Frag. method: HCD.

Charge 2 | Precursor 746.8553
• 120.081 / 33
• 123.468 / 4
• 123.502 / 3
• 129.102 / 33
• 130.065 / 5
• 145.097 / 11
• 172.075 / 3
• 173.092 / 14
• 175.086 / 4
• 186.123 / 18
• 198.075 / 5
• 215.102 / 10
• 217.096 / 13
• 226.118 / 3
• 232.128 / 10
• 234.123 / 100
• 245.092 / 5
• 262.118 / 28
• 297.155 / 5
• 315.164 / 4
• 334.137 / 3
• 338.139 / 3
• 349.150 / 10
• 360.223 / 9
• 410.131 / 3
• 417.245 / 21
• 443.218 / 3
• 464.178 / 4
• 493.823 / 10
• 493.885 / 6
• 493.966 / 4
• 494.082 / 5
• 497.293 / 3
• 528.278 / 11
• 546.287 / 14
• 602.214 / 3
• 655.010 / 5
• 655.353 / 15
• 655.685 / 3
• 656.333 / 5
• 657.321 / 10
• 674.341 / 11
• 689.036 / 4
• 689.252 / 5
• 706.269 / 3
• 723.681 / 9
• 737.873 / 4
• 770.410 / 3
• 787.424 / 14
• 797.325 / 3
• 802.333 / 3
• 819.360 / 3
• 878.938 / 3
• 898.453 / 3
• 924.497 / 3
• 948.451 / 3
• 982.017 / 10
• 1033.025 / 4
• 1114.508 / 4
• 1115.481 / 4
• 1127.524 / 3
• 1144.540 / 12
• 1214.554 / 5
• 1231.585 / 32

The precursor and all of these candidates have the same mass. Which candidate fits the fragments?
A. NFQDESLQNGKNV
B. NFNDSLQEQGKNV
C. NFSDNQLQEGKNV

Choice C, NFSDNQLQEGKNV. In terms of matched b and y ions, the counts are 5 for A, 7 for B and 13 for C.

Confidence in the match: confident
Fragment ions: 234.123 [a2], 120.081 [immonium F], 1231.585 [y11], 262.118 [b2], 417.245 [y4], 186.123 [internal-GK], 787.424 [y7], 546.287 [y5], 1144.540 [y10], 528.278 [y5-H2O], 674.341 [y6], 232.128 [y2], 349.150 [b3], 215.102 [y2-NH3], 657.321 [y6-NH3], 360.223 [y3], 297.155 [internal-EGK-H2O], 689.252 [b6-NH3], 656.333 [y6-H2O], 245.092 [b2-NH3], 1214.554 [y11-NH3], 1115.481 [b10-H2O], 315.164 [internal-EGK], 464.178 [b4], 819.360 [b7], 770.410 [y7-NH3], 706.269 [b6], 802.333 [b7-NH3], 1127.524 [y10-NH3], 898.453 [y8-NH3]